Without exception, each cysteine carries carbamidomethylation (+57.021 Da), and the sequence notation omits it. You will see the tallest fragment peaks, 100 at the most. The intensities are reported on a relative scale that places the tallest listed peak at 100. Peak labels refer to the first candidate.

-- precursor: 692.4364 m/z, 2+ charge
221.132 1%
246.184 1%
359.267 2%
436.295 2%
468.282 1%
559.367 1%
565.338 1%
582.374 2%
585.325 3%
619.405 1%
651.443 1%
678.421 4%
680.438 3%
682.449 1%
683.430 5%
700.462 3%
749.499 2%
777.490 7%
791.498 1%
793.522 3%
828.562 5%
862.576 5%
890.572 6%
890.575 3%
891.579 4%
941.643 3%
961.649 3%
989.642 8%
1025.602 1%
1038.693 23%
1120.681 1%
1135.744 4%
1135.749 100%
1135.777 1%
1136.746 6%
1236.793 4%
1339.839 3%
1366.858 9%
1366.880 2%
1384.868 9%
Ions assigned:
ion	m/z
y2	246.184
y3	359.267
y6	700.462
y7	828.562
y8	941.643
y9	1038.693
y10	1135.744
y11	1236.793
b9	1025.602
y6-H2O	682.449
y10-H2O++	559.367
b10-H2O	1120.681
a2	221.132
precursor-H2O++	683.430
PPIK internal	436.295
PIKE internal	468.282
PPIKE internal	565.338
PPIKEL internal	678.421
PIKELV internal	680.438
y10 isotope	1136.746
Potential peptides:
* FTPPIKELVLVK (99%)
Elemental formula: C68H114N14O16; Precursor error: +3.3 ppm; Backbone bonds with an ion: 8 of 11; Precursor neutral mass: 1382.858 Da; Stretches of unproven order: E7-V9, V11-K12

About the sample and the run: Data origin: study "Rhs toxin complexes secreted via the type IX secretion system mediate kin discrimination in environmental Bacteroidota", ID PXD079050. Organism of origin: Chryseobacterium nematophagum. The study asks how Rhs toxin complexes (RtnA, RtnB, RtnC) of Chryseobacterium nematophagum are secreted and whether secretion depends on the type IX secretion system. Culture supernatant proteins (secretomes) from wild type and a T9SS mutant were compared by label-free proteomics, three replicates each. Experimental condition: material: culture supernatant (secreted proteins); time: overnight culture; extract: TCA precipitation. The protease here was trypsin. Source instrument: timsTOF HT.